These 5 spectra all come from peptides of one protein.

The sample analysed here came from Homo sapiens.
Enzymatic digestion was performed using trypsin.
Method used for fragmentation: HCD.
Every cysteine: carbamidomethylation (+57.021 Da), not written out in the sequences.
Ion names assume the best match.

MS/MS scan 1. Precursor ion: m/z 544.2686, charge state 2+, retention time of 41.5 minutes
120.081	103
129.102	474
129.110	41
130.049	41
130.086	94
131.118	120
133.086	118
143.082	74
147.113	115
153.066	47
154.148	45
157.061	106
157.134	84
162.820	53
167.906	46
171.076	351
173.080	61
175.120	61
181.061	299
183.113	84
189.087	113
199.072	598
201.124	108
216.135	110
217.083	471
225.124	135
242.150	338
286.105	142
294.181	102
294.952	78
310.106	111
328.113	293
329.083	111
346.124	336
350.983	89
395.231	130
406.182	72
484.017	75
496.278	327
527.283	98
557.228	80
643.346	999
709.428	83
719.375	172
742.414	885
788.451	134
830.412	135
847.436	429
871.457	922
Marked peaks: y(1) +K = 147.113, y(2) +F = 294.181, y(3) +T = 395.231, y(4) +T = 496.278, y(5) +F = 643.346, y(6) +V = 742.414, y(7) +E = 871.457, b(1) +[Acetyl]-S = 130.049, b(2) +S = 217.083, b(3) +E = 346.124, y(1)-H2O = 129.102, y(1)-NH3 = 130.086, b(2)-H2O = 199.072, b(3)-H2O = 328.113, a(2) = 189.087, imm(F) = 120.081
Putative peptide: [Acetyl]-SSEVFTTFK, 0.99

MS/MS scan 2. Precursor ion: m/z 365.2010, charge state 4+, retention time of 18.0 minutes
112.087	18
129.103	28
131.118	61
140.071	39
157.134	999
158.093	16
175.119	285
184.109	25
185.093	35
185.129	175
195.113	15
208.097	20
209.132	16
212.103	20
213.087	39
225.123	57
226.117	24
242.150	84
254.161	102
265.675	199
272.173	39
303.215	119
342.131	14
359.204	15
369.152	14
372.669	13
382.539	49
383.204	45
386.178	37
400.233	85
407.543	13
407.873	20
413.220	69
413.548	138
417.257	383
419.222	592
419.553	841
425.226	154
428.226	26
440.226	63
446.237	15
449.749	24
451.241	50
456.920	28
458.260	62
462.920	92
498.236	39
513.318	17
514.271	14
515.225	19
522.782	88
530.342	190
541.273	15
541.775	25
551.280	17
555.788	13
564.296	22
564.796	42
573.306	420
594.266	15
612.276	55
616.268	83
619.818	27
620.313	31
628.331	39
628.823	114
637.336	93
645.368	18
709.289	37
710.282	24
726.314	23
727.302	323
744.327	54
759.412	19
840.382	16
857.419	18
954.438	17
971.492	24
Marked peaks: y(1) +R = 175.119, y(2) +K = 303.215, y(3) +N = 417.257, y(3)^2 = 209.132, y(4) +L = 530.342, y(4)^2 = 265.675, y(5) +D = 645.368, y(6) +N = 759.412, y(7)^2 +R = 458.260, y(8)^2 +E = 522.782, y(9)^2 +T = 573.306, y(9)^3 = 382.539, y(10)^2 +Q = 637.336, y(10)^3 = 425.226, y(11)^3 +L = 462.920, b(2) +AL = 185.129, y(1)-NH3 = 158.093, y(3)-NH3 = 400.233, y(4)-NH3 = 513.318, y(7)-NH3^2 = 449.749, y(8)-NH3^2 = 514.271, y(9)-H2O^2 = 564.296, y(9)-NH3^2 = 564.796, y(10)-NH3^2 = 628.823, a(2) = 157.134, LQ internal = 242.150, RND internal = 386.178, ERND internal = 515.225, imm(R-NH3) = 112.087
Putative peptide: ALQTERNDLNKR, 0.99

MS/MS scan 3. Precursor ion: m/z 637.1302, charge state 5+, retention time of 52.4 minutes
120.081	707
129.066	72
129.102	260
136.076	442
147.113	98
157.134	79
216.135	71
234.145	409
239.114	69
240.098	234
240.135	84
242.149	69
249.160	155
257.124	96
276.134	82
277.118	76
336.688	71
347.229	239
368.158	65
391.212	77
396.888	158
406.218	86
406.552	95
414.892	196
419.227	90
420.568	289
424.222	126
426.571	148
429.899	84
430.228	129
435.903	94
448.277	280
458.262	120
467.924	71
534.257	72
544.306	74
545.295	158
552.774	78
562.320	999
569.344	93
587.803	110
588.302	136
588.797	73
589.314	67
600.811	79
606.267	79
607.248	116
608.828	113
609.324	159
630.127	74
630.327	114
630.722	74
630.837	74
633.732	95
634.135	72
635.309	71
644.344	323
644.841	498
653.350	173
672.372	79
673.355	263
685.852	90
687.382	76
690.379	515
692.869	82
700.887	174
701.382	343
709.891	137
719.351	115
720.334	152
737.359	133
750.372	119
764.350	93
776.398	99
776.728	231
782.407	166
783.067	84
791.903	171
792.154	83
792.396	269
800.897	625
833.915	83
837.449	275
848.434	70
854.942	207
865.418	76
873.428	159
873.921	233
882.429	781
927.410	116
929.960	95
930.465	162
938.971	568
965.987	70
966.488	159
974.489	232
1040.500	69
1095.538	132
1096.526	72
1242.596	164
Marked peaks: y(1) +K = 147.113, y(2) +S = 234.145, y(3) +L = 347.229, y(4) +T = 448.277, y(5) +N = 562.320, y(6) +Q = 690.379, y(7) +F = 837.449, y(7)^2 = 419.227, y(8) +E = 966.488, y(9) +E = 1095.538, y(10) +F = 1242.596, y(11)^2 +K = 685.852, y(12)^2 +E = 750.372, y(13)^2 +T = 800.897, y(14)^2 +Y = 882.429, y(15)^2 +L = 938.971, y(16)^2 +A = 974.489, b(2) +QQ = 257.124, b(6) = 737.359, b(11)^2 = 653.350, b(11)^3 = 435.903, b(12)^2 +L = 709.891, y(1)-H2O = 129.102, y(2)-H2O = 216.135, y(5)-H2O = 544.306, y(5)-NH3 = 545.295, y(6)-H2O = 672.372, y(6)-NH3 = 673.355, y(6)-H2O^2 = 336.688, y(14)-H2O^2 = 873.428, y(14)-NH3^2 = 873.921, y(15)-H2O^2 = 929.960, y(15)-NH3^2 = 930.465, b(2)-H2O = 239.114, b(2)-NH3 = 240.098, b(3)-H2O = 368.158, b(5)-H2O = 606.267, b(5)-NH3 = 607.248, b(6)-H2O = 719.351, b(6)-NH3 = 720.334, b(7)-NH3 = 848.434, b(7)-H2O^2 = 424.222, b(9)-NH3^2 = 552.774, b(10)-H2O^2 = 608.828, b(10)-NH3^2 = 609.324, b(11)-H2O^2 = 644.344, b(11)-NH3^2 = 644.841, b(12)-H2O^2 = 700.887, b(12)-NH3^2 = 701.382, QL internal = 242.149, FQ internal = 276.134, FE internal = 277.118, EKFE internal = 534.257, imm(F) = 120.081, imm(Y) = 136.076
Putative peptide: QQETHLKQQLALYTEKFEEFQNTLSK, 0.99

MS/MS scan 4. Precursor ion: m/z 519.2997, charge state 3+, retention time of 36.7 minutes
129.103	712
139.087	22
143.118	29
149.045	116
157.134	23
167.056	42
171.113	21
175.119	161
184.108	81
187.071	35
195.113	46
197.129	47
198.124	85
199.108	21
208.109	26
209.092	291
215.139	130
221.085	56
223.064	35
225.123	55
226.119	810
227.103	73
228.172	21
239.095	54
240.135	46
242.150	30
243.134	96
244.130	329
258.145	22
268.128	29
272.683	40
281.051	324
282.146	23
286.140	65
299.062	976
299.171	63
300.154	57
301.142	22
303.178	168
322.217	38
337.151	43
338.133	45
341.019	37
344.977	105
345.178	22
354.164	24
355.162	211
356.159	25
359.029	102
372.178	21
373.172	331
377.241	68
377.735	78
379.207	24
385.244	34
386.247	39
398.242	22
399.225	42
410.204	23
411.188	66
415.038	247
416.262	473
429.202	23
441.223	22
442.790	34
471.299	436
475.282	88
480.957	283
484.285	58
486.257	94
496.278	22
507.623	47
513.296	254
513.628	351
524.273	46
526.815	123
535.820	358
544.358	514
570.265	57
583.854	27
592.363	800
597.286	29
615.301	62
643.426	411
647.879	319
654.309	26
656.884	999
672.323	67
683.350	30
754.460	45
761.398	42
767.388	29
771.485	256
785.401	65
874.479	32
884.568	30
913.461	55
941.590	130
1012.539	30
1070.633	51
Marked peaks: y(1) +R = 175.119, y(2) +Q = 303.178, y(3) +I = 416.262, y(4) +K = 544.358, y(4)^2 = 272.683, y(5) +V = 643.426, y(5)^2 = 322.217, y(6) +Q = 771.485, y(6)^2 = 386.247, y(7) +L = 884.568, y(7)^2 = 442.790, y(8) +G = 941.590, y(8)^2 = 471.299, y(9) +E = 1070.633, y(9)^2 = 535.820, y(10)^2 +L = 592.363, y(11)^2 +E = 656.884, y(12)^3 +K = 480.957, b(2) +DK = 244.130, b(3) +E = 373.172, b(4) +L = 486.257, b(5) +E = 615.301, b(6) +G = 672.323, b(7) +L = 785.401, b(8) +Q = 913.461, b(9) +V = 1012.539, y(6)-NH3 = 754.460, y(6)-NH3^2 = 377.735, y(9)-H2O^2 = 526.815, y(10)-NH3^2 = 583.854, y(11)-H2O^2 = 647.879, b(2)-H2O = 226.119, b(2)-NH3 = 227.103, b(3)-H2O = 355.162, b(5)-H2O = 597.286, b(6)-H2O = 654.309, b(7)-H2O = 767.388, a(3) = 345.178, precursor-H2O^3 = 513.296, precursor-NH3^3 = 513.628, GL-CO internal = 143.118, GL internal = 171.113, EG internal = 187.071, EL-CO internal = 215.139, EL-H2O internal = 225.123, VK internal = 228.172, KE-H2O internal = 240.135, LQ internal = 242.150, EL internal = 243.134, KE internal = 258.145, LEG-H2O internal = 282.146, GLQ internal = 299.171, LEG internal = 300.154, ELE-H2O internal = 354.164, ELE internal = 372.178, GLQV internal = 398.242, ELEG internal = 429.202
Putative peptide: DKELEGLQVKIQR, 0.99

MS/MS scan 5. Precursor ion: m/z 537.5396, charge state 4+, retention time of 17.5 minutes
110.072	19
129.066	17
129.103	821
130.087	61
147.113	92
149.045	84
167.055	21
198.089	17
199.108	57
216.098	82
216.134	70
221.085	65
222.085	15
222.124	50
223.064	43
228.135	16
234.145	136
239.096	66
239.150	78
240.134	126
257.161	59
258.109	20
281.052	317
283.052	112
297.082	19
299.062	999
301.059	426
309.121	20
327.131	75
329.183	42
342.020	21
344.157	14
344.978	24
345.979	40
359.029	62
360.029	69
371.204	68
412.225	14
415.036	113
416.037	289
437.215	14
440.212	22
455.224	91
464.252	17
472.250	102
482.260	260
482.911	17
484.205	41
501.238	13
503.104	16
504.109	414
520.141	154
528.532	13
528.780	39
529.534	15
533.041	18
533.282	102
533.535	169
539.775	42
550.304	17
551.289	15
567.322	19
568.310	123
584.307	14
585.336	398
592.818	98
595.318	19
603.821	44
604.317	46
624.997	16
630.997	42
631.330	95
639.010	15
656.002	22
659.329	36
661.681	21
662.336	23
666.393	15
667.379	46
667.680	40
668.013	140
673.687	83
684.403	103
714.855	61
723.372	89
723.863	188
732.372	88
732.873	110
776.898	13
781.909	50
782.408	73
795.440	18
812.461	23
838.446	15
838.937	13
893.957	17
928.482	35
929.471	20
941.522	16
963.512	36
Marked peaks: y(1) +K = 147.113, y(2) +S = 234.145, y(3) +H = 371.204, y(8) = 963.512, y(8)^2 = 482.260, y(9)^2 +D = 539.775, y(10)^2 +K = 603.821, y(12)^2 +QE = 732.372, y(13)^2 +V = 781.909, y(14)^2 +L = 838.446, y(16)^3 +SQ = 630.997, y(17)^3 +Q = 673.687, b(2) +KQ = 257.161, b(4) +SQ = 472.250, b(5) +L = 585.336, b(6) +V = 684.403, b(7) +Q = 812.461, b(10)^2 +EKD = 592.818, b(17)^3 = 667.680, y(1)-H2O = 129.103, y(1)-NH3 = 130.087, y(2)-H2O = 216.134, y(12)-H2O^2 = 723.372, y(12)-NH3^2 = 723.863, y(15)-NH3^2 = 893.957, b(2)-H2O = 239.150, b(2)-NH3 = 240.134, b(4)-NH3 = 455.224, b(5)-H2O = 567.322, b(5)-NH3 = 568.310, b(6)-H2O = 666.393, b(6)-NH3 = 667.379, b(7)-NH3 = 795.440, b(10)-NH3^2 = 584.307, precursor-H2O^4 = 533.041, precursor-NH3^4 = 533.282, SQL internal = 329.183, QSQ internal = 344.157, imm(H) = 110.072, precursor-NH3^4 iso1 = 533.535, y(10)^2 iso1 = 604.317, y(12)^2 iso1 = 732.873, y(13)^2 iso1 = 782.408
Putative peptide: KQSQLVQEKDHLRGEHSK, 0.99

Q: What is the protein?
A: Alpha-taxilin (TXLNA, P40222).

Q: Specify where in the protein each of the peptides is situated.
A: KQSQLVQEKDHLRGEHSK (216-233), QQETHLKQQLALYTEKFEEFQNTLSK (378-403), SSEVFTTFK (404-412), DKELEGLQVKIQR (454-466), ALQTERNDLNKR (473-484).

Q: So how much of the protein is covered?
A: 78 of 546 residues (14%).